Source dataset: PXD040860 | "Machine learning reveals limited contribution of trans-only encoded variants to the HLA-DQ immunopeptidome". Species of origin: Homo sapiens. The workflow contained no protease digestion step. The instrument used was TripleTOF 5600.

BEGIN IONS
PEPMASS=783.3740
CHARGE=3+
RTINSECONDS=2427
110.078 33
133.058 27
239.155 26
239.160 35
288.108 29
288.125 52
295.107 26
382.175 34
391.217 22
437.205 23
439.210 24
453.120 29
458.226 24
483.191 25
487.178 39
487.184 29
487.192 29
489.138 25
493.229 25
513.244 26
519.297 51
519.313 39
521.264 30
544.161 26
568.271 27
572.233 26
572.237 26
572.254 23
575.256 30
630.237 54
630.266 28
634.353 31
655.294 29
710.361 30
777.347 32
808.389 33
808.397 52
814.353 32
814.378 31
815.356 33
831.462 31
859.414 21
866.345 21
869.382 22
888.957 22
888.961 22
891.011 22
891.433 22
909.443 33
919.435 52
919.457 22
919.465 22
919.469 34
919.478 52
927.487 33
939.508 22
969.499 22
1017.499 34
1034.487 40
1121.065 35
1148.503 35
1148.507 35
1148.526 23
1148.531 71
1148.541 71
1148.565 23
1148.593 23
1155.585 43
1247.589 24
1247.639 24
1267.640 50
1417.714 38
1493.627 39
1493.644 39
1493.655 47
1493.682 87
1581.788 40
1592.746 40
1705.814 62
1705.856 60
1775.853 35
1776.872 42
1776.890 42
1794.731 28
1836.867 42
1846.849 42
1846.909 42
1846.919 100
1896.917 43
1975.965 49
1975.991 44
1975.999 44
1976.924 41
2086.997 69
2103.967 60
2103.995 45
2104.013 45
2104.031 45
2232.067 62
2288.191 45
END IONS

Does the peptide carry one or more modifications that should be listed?
No, none to report.

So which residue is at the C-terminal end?
Lysine, K.

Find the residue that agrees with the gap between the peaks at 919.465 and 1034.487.
The gap is 115.022, which matches aspartate (D), residue mass 115.027.

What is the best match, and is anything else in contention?
DQQEAALVDMVNDGVEDLRCK, 0.99

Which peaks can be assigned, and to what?
y13 1493.682 | y10 1148.541 | y19-H2O 2086.997 | y15 1705.814 | y16 1776.872 | y18 1976.924 | y9 1034.487 | y14 1592.746 | y4 519.313 | y9-NH3 1017.499 | prec-H2O+++ 777.347 | y5 634.353 | b5 572.233 | b4-H2O 483.191 | y11 1247.589 | y8 919.465 | y16++ 888.957

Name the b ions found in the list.
b5.